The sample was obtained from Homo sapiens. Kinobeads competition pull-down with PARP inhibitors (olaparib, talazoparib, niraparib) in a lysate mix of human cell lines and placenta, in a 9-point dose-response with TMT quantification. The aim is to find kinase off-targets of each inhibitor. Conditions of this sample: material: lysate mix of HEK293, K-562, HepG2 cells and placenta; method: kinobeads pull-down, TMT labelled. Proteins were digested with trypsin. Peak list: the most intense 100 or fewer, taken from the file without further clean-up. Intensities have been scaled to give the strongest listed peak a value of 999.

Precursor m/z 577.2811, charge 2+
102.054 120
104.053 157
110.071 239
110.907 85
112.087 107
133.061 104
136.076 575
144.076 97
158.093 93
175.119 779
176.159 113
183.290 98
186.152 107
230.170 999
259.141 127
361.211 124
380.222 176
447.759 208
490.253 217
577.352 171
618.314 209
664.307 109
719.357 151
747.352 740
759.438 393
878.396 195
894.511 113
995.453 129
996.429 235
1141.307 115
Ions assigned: 175.119 is y1; 664.307 is y5; 361.211 is b1; 490.253 is b2; 618.314 is b3; 747.352 is b4; 878.396 is b5; 158.093 is y1-NH3; 259.141 is y2-NH3; 719.357 is a4; 102.054 is imm(E); 104.053 is imm(M); 112.087 is imm(R-NH3); 230.170 is tag ion
Top hit: [TMT6plex]-MEQEMTR [confident, 98%]
Molecular formula: C43[13C]4H81N12[15N]O16S2
Monoisotopic mass: 1152.5470 Da
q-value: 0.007
Protein: Citron Rho-interacting kinase (CIT, O14578)
Protein positions: 468-474
Protein's organism: Homo sapiens
Precursor neutral mass: 1152.548 Da